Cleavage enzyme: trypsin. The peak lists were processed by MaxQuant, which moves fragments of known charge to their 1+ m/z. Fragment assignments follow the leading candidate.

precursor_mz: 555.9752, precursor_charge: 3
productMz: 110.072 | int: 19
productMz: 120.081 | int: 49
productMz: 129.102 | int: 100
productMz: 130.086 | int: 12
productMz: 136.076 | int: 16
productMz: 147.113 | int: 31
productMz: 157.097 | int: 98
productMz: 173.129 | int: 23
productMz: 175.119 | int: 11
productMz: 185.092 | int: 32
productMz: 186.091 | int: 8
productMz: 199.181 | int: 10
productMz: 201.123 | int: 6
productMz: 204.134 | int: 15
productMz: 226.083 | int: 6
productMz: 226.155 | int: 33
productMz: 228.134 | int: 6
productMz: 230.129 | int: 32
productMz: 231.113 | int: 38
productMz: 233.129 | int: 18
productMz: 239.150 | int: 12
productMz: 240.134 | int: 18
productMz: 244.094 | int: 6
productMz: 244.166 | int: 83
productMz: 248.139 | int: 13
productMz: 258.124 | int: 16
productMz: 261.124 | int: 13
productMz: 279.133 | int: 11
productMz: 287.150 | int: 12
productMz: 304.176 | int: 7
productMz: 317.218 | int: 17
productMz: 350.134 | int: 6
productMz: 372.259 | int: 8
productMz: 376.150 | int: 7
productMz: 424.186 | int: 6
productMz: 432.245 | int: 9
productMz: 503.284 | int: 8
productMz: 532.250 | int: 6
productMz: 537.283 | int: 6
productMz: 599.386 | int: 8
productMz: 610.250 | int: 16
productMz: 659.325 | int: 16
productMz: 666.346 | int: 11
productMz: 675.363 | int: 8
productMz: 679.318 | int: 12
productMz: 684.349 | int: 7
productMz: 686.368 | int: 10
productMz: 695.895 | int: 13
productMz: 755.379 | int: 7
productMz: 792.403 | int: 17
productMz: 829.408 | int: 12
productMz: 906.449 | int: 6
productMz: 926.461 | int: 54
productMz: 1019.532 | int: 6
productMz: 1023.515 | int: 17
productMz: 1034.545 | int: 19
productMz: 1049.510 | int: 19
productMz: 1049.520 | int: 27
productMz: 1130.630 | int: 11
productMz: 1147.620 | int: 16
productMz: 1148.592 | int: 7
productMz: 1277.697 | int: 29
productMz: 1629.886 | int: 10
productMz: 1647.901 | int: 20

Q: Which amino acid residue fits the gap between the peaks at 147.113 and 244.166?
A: Gap 97.053: proline (P), residue mass 97.053.

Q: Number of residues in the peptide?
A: Residue count: 13.

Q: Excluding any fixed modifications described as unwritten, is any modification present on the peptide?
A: No, there is none to report.

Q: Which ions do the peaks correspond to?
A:
- 147.113: y1
- 244.166: y2
- 372.259: y3
- 599.386: y5
- 1130.630: y9
- 1277.697: y10
- 695.895: y11++
- 129.102: y1-H2O
- 130.086: y1-NH3
- 226.155: y2-H2O
- 258.124: b2-H2O
- 675.363: b5-NH3
- 1049.520: b8-H2O
- 1148.592: b9-H2O
- 248.139: a2
- 376.150: int PYD
- 532.250: int RPYD
- 120.081: immonium F
- 136.076: immonium Y

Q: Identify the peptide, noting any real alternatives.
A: QFLFRPYDVQKPK, confident